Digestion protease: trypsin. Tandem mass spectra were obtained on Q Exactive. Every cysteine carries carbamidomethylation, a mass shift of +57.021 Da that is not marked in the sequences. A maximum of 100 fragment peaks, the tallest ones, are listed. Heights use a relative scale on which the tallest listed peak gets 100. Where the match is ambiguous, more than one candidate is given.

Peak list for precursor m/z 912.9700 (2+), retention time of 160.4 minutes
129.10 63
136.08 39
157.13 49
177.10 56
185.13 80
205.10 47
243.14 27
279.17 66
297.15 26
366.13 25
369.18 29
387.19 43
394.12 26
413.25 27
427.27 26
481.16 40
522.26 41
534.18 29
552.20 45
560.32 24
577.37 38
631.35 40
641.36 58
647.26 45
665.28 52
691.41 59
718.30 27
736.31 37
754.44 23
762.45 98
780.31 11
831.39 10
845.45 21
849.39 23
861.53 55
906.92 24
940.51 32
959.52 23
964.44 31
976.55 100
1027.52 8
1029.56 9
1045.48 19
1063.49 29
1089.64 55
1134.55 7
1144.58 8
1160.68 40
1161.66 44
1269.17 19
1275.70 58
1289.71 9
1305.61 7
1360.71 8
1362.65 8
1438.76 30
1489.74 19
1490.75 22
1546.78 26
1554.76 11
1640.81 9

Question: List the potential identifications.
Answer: LASDYDALDVANKIGFI (confident, 99%)

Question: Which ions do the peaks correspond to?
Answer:
136.08 imm Y
157.13 a2
177.10 internal GF-CO
185.13 b2
205.10 internal GF
243.14 internal NK
279.17 y2
366.13 internal SDY
369.18 b4-H2O
387.19 b4
394.12 internal DYD
413.25 internal VANK
427.27 internal ANKI
481.16 internal SDYD
577.37 y5
647.26 b6-H2O
665.28 b6
691.41 y6
718.30 b7-H2O
736.31 b7
762.45 y7
831.39 b8-H2O
849.39 b8
861.53 y8
959.52 y9-NH3
964.44 b9
976.55 y9
1045.48 b10-H2O
1063.49 b10
1089.64 y10
1134.55 b11
1160.68 y11
1275.70 y12
1438.76 y13
1489.74 b14
1490.75 b14 M+1
1546.78 b15
1640.81 y15

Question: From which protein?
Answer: Large ribosomal subunit protein uL23B (rpl-23A.2, Q20647), residues 130 to 146.

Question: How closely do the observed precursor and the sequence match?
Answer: The theoretical value, m/z 912.9725, yields a relative error of -2.8 ppm.

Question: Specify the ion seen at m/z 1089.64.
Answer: The identity of the m/z 1089.64 peak is y10: the last 10 residues (LDVANKIGFI), charge 1+.